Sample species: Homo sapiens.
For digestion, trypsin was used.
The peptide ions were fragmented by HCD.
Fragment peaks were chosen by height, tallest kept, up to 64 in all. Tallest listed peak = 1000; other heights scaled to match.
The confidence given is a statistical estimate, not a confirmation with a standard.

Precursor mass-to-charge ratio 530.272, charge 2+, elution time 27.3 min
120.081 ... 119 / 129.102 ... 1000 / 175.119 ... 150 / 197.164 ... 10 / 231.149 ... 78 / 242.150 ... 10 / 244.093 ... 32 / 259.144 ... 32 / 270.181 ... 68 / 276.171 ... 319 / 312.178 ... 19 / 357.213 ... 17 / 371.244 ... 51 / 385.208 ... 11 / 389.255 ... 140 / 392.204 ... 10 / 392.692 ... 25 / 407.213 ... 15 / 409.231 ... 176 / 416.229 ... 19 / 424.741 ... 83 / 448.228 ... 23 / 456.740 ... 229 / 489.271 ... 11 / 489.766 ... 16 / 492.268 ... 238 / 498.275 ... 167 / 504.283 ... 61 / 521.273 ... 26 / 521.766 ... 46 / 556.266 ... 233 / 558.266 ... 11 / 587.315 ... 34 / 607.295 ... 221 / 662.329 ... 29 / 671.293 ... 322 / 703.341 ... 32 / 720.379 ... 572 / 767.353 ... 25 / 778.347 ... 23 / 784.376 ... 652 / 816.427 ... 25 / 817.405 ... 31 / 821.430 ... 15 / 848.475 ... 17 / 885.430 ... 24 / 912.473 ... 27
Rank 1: FKIDM[+15.9949]PHR
Match confidence: 99%
Alternatives: -
Mods: oxidation on M5
Molecular formula: C47H74N14O12S
Monoisotopic mass: 1058.5331 Da
Share of listed intensity explained: 74%
Taxon: Homo sapiens
Residues whose order the peaks leave open: none
Fragment ions:
175.119,y1
312.178,y2
409.231,y3
556.266,y4
671.293,y5
784.376,y6
392.692,y6++
912.473,y7
456.740,y7++
276.171,b2
389.255,b3
504.283,b4
885.430,b7
392.204,y3-NH3
492.268,y4-CH4SO
607.295,y5-CH4SO
720.379,y6-CH4SO
767.353,y6-NH3
848.475,y7-CH4SO
424.741,y7-CH4SO++
448.228,y7-NH3++
259.144,b2-NH3
371.244,b3-H2O
587.315,b5-CH4SO
821.430,b7-CH4SO
498.275,p-CH4SO++
521.273,p-H2O++
521.766,p-NH3++
357.213,int. KID
120.081,immonium F